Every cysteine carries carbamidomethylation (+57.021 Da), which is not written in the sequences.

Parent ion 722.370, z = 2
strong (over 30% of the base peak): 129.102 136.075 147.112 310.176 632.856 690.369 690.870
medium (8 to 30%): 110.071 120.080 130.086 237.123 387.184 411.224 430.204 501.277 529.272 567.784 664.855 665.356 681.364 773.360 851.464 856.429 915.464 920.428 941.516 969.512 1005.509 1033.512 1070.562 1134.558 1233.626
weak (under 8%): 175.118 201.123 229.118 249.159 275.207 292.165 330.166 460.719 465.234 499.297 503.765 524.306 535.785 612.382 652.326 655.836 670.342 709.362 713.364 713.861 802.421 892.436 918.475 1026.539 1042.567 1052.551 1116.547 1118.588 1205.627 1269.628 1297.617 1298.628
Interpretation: DGTRVPM(ox)FLTYK
ID confidence: very strong
Runners-up: -
PTMs: oxidation on M7; Molecular formula: C65H102N16O19S; Intensity explained: 83%; Bonds covered: 8 of 11; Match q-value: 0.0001; Observed mass: 1442.725 Da
What each peak is:
147.11 y1
310.18 y2
411.22 y3
524.31 y4
915.46 y7
664.86 y11^2
430.20 b4
529.27 b5
773.36 b7
387.18 b7^2
920.43 b8
460.72 b8^2
1033.51 b9
1134.56 b10
567.78 b10^2
1297.62 b11
129.10 y1-H2O
130.09 y1-NH3
292.17 y2-H2O
851.46 y7-CH4SO
632.86 y11-CH4SO^2
709.36 b7-CH4SO
856.43 b8-CH4SO
969.51 b9-CH4SO
1070.56 b10-CH4SO
1116.55 b10-H2O
1233.63 b11-CH4SO
501.28 a5
892.44 a8
1269.63 a11
690.37 p-CH4SO^2
713.36 p-H2O^2
713.86 p-NH3^2
120.08 F immonium
136.08 Y immonium
665.36 y11^2 M+1
690.87 p-CH4SO^2 M+1
1298.63 b11 M+1

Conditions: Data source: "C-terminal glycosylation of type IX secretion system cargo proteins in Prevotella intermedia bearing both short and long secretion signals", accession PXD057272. The biological material was derived from Prevotella intermedia ATCC 25611 = DSM 20706. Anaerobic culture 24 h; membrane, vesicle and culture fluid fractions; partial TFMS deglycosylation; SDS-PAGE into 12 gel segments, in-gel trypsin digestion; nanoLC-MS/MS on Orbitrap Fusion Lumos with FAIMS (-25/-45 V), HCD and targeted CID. Sample conditions: strain: ATCC 25611; medium: brain-heart infusion and tryptic soy broth with hemin, vitamin K and cysteine; time: 24 h growth. The proteins had been digested by trypsin. Tandem mass spectra were obtained on Orbitrap Fusion Lumos.